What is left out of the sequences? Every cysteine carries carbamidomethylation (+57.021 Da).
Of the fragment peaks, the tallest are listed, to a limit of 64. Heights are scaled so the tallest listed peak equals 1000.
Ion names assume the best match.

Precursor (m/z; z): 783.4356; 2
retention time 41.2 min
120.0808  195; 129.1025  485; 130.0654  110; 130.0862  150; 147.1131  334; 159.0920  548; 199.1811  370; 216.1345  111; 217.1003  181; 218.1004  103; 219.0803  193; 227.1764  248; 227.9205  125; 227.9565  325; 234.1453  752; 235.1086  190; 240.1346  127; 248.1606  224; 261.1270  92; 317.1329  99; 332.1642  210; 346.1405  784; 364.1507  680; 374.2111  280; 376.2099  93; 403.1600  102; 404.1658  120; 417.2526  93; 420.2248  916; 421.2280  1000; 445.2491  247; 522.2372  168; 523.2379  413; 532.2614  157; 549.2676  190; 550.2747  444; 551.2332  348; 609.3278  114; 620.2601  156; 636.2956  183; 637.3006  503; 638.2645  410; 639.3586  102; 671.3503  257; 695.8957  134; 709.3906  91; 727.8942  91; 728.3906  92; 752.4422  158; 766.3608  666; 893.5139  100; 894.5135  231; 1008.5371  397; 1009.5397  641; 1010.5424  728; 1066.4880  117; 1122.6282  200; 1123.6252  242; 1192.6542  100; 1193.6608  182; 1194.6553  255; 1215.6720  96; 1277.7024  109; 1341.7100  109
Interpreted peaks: {"421.2280": "b8-17^2", "129.1025": "y1-18", "1008.5371": "y9", "199.1811": "a2", "147.1131": "y1", "374.2111": "b3", "227.1764": "b2", "445.2491": "b4", "248.1606": "y2", "332.1642": "internal LM[Oxidation]A", "120.0808": "immonium F", "130.0862": "y1-17", "609.3278": "y5", "1192.6542": "y11", "893.5139": "y8", "417.2526": "a4"}
Leading candidate: ILM[Oxidation]AIN[Deamidated]GKVFDVTK (prob. 0.95)
Molecular formula: C71H120N16O21S; Bond coverage: 8 of 13; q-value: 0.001; Residues whose order the peaks leave open: G7-V9, F10-V12

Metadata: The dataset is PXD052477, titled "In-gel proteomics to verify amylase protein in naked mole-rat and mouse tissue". Organisms in this study: Mus musculus and Heterocephalus glaber. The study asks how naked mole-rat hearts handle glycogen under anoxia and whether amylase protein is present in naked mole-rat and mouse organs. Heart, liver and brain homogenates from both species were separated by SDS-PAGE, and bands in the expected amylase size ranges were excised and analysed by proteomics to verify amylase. Sample details: extract: in-gel tryptic digest. The protease used was trypsin. Acquired on Orbitrap Exploris 480 with HCD.